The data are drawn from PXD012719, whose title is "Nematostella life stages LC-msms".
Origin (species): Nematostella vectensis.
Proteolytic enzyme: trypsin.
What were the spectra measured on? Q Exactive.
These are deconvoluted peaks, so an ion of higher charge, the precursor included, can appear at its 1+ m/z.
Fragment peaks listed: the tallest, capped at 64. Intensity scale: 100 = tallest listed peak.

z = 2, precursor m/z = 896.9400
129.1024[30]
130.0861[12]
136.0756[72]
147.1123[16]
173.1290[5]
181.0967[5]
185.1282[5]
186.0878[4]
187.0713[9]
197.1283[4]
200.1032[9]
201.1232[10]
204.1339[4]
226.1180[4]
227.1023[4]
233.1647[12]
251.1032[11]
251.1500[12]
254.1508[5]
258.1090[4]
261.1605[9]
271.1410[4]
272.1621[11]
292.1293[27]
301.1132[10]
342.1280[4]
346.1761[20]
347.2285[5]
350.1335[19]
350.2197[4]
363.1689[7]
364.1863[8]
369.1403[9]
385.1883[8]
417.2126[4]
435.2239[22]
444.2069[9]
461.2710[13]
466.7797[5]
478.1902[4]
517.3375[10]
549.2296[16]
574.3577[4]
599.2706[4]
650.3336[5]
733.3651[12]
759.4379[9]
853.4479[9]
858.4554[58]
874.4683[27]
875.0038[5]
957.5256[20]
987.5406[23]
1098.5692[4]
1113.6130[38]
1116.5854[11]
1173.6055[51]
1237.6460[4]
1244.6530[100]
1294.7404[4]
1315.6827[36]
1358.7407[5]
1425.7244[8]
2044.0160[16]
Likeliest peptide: DAYQAAGELDNALNSIK, probability 0.99
Mods: none
Calculated monoisotopic mass: 1791.8639 Da
Share of listed intensity explained: 60%
Measured neutral mass: 1791.865 Da
Identified fragments:
129.1024 y1-H2O
130.0861 y1-NH3
136.0756 Y immonium
147.1123 y1
173.1290 int. SI-CO
185.1282 int. AL
186.0878 int. NA
187.0713 b2
200.1032 int. QA
201.1232 int. SI
258.1090 int. AGE
271.1410 int. QAA
292.1293 int. YQ
301.1132 int. DNA
347.2285 y3
350.1335 b3
461.2710 y4
478.1902 b4
549.2296 b5
574.3577 y5
759.4379 y7
874.4683 y8
987.5406 y9
1098.5692 y10-H2O
1116.5854 y10
1173.6055 y11
1244.6530 y12
1315.6827 y13
1425.7244 y14-H2O